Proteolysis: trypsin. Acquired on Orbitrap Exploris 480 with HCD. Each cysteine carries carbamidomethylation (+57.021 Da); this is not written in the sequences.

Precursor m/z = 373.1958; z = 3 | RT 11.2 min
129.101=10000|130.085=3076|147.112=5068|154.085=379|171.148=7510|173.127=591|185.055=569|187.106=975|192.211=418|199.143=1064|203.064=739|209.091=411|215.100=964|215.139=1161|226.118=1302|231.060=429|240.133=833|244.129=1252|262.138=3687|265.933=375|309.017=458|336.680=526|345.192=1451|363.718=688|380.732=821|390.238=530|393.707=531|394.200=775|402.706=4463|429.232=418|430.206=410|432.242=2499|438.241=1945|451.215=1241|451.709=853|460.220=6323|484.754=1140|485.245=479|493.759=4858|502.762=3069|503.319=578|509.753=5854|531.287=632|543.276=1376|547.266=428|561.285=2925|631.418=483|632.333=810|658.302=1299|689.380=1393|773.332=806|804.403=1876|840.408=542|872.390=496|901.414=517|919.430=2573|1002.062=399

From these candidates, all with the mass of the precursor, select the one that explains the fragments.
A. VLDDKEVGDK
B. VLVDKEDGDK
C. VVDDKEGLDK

C, sequence VVDDKEGLDK.

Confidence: confident
Fragment matches: y1 +K at 147.11, y2 +D at 262.14, y4 +GL at 432.24, y5 +E at 561.29, y6 +K at 689.38, y6^2 at 345.19, y7 +D at 804.40, y7^2 at 402.71, y8 +D at 919.43, y8^2 at 460.22, y9^2 +V at 509.75, b2 +VV at 199.14, y1-H2O at 129.10, y1-NH3 at 130.09, y2-H2O at 244.13, y5-H2O at 543.28, y6-NH3^2 at 336.68, y8-H2O at 901.41, y8-H2O^2 at 451.22, y8-NH3^2 at 451.71, a2 at 171.15, internal-VD-CO at 187.11, internal-DD-CO at 203.06, internal-VD at 215.10, internal-DD at 231.06